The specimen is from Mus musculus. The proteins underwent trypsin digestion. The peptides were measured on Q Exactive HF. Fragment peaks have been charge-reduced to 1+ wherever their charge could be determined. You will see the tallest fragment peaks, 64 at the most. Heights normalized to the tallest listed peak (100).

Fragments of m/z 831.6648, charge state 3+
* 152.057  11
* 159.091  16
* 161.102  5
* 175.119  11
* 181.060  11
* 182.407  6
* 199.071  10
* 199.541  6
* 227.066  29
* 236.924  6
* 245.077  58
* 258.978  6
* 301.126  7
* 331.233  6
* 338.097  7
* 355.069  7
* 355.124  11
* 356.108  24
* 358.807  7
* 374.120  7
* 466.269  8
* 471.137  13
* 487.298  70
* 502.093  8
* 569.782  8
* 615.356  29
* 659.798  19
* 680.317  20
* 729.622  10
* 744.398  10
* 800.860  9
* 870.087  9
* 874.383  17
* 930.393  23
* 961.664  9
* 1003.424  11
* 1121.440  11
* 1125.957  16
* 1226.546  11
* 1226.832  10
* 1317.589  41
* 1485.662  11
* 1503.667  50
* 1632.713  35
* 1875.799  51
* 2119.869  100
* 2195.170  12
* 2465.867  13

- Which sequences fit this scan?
  EDEDEENEWGEEEEEQPSKR (99%)

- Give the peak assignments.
  159.091: imm(W)
175.119: y1
227.066: b2-H2O
245.077: b2
356.108: b3-H2O
374.120: b3
471.137: b4-H2O
487.298: y4
615.356: y5
744.398: y6
1317.589: y11
1485.662: y12-H2O
1503.667: y12
1632.713: y13
1875.799: y15
2119.869: y17

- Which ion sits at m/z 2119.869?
  It is y17 at m/z 2119.869: the last 17 residues (DEENEWGEEEEEQPSKR), charge 1+.

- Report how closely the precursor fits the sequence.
  Theoretical m/z = 831.6651, thus error = -0.4 ppm.

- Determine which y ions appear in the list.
  y1, y4, y5, y6, y11, y12, y13, y15 and y17.

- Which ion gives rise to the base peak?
  m/z 2119.869 represents y17, namely the last 17 residues (DEENEWGEEEEEQPSKR), charge 1+.